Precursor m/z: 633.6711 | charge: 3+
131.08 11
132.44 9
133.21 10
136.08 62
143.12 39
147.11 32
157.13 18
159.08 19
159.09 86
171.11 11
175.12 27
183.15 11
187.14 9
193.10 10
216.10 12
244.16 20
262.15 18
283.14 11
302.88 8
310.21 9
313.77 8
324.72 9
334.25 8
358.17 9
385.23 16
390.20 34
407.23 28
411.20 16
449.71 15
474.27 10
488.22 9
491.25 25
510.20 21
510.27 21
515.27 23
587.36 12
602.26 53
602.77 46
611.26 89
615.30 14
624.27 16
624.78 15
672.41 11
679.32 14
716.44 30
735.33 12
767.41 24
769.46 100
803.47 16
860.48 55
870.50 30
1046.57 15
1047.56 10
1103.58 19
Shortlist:
* AVGQDVMQSLTPGQQVIK, 90%
PTMs: none | Chemical formula: C81H139N23O27S | Monoisotopic mass: 1897.9931 Da | Precursor error: -0.9 ppm | Matched intensity: 24% | Cleavages seen: 6 of 17 | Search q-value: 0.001 | Protein match: Signal recognition particle protein (ffh, A0ABN3Z955) | Protein positions: 60-77 | Species: Bacillus atrophaeus
Ions assigned: 143.12 (a2); 147.11 (y1); 171.11 (b2); 244.16 (y4^2); 283.14 (PGQ internal); 385.23 (y7^2); 411.20 (PGQQ internal); 510.27 (PGQQV internal); 672.41 (y6); 769.46 (y7); 870.50 (y8)
Further peaks fit a co-eluting peptide: YGWGSPLVYPK [z=2] - 407.23 (y3); 716.44 (y6); 803.47 (y7); 1046.57 (y9); 1103.58 (y10)

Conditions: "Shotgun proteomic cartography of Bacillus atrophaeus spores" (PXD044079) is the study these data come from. The sample was obtained from Bacillus atrophaeus ATCC 9372. Experimental condition: strain: ATCC 9372; material: spores; extract: SDS-PAGE single band, trypsin digest. Cleaved with trypsin. Instrument = Q Exactive HF.